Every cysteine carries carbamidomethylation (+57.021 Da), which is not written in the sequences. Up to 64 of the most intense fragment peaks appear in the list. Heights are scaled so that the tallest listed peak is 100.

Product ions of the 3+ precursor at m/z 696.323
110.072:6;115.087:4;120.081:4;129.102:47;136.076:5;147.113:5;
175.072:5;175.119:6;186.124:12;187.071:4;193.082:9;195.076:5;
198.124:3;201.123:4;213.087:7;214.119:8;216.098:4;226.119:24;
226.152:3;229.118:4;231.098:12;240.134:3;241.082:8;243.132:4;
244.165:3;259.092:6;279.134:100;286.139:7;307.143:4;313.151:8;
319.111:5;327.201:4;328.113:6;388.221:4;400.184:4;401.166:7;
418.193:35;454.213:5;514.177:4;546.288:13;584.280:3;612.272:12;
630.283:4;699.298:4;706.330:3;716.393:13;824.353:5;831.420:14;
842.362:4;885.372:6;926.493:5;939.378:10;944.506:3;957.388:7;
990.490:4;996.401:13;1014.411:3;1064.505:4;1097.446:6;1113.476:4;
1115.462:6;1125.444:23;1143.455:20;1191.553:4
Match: EESQRPDDGELDGLKPQSS, 0.99
Modified residues: none
Chemical formula: C84H135N25O37
Calculated mass: 2085.9451 Da
Explained intensity: 54%
Termini: one end was not made by the enzyme
Peak annotations: 175.072: y(2)-H2O, 187.071: int GE, 193.082: y(2), 198.124: int PQ-CO, 201.123: int LD-CO, 213.087: int PD, 216.098: int SQ, 226.119: int PQ, 229.118: int LD, 231.098: a(2), 241.082: b(2)-H2O, 243.132: int EL, 259.092: b(2), 286.139: int LDG, 313.151: int PQS, 328.113: b(3)-H2O, 400.184: y(4)-H2O, 401.166: y(4)-NH3, 418.193: y(4), 514.177: int PDDGE, 546.288: y(5), 612.272: b(5)-H2O, 630.283: b(5), 716.393: y(7), 824.353: b(7)-H2O, 831.420: y(8), 842.362: b(7), 926.493: y(9)-H2O, 939.378: b(8)-H2O, 944.506: y(9), 957.388: b(8), 996.401: b(9)-H2O, 1014.411: b(9), 1115.462: a(10), 1125.444: b(10)-H2O, 1143.455: b(10)

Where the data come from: Species in the dataset: Spodoptera frugiperda and Trichoplusia ni. Sample details: strain: Sf21; material: cells; extract: tryptic peptides, high pH reversed-phase prefractionated; method: MaxQuant Andromeda peak list, HCD FTMS. Peptides were produced with trypsin as the protease. Fragments with a clear isotope pattern were recalculated as singly charged ions.